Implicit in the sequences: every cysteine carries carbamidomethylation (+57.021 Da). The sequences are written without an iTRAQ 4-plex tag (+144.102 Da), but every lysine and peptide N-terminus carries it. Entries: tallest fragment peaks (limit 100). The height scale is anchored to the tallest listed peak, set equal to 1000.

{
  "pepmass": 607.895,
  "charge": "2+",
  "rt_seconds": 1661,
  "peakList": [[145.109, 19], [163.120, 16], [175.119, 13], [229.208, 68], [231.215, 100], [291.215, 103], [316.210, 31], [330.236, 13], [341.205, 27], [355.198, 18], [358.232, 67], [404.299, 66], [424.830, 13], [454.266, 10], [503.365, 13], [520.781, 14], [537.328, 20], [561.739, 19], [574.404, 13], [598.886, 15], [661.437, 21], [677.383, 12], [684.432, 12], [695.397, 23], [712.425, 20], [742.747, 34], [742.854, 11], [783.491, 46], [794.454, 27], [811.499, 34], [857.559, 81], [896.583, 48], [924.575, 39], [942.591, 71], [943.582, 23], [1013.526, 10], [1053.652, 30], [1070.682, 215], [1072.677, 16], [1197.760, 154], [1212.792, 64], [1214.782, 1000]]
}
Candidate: GRPVSAVLK
Estimated probability: 0.99
Lower-ranked matches: none in contention
Molecular formula: C49[13C]6H99N15[15N]2O13 | Explained intensity: 61% | Bonds covered: 6 of 8 | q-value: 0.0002 | Organism: Neisseria gonorrhoeae | Observed mass: 1213.775 Da
Interpreted peaks: 291.215 y1, 404.299 y2, 503.365 y3, 574.404 y4, 661.437 y5, 857.559 y7, 358.232 b2, 712.425 b6, 924.575 b8, 341.205 b2-NH3, 537.328 b4-NH3, 695.397 b6-NH3, 330.236 a2, 684.432 a6, 896.583 a8, 598.886 precursor-H2O++, 1214.782 precursor, 355.198 int PVSA, 454.266 int PVSAV, 145.109 tag ion

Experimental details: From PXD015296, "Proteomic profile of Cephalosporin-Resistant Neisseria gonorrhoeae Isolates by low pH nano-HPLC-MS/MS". The sample was taken from Neisseria gonorrhoeae. Cells grown 20 h on GC agar, lysed in urea/SDS with sonication, reduced, alkylated, acetone-precipitated, trypsin-digested, iTRAQ 4plex labelled and pooled; high-pH RP fractionation into 12 fractions; nano-LC C18 on Q Exactive. Sample details: material: cells; medium: GC agar; time: 20 h growth; extract: whole-cell lysate, tryptic peptides; itraq channels: reference strain ATCC 49226 (114) and three cephalosporin-resistant clinical isolates (115, 116, 117). Protein cleavage by trypsin. The instrument was Q Exactive.